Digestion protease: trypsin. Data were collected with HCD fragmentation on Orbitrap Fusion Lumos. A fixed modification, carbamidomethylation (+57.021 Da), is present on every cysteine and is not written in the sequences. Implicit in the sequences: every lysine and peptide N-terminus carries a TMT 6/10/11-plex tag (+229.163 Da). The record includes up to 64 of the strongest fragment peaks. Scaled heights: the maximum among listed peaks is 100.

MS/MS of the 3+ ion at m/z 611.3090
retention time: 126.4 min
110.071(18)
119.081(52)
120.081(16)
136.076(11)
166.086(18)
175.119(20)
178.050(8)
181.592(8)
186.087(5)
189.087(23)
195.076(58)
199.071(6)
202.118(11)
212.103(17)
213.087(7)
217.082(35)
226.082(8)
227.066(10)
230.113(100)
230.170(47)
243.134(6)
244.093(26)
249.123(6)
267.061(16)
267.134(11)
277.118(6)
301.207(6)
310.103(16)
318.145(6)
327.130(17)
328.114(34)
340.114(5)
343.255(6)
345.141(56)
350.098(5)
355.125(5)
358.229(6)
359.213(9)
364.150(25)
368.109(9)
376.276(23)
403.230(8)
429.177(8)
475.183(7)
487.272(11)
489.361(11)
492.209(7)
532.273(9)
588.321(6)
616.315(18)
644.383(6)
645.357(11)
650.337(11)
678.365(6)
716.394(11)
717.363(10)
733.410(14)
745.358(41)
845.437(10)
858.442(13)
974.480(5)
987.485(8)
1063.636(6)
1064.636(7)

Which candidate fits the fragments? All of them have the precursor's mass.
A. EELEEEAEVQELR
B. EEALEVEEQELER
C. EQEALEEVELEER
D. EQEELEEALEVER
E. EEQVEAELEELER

D.

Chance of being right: 99%
Fragment matches: 175.12 y1 | 403.23 y3 | 202.12 y3++ | 532.27 y4 | 645.36 y5 | 716.39 y6 | 845.44 y7 | 974.48 y8 | 359.21 b1 | 487.27 b2 | 616.32 b3 | 745.36 b4 | 858.44 b5 | 987.49 b6 | 588.32 a3 | 717.36 a4 | 230.17 cleaved tag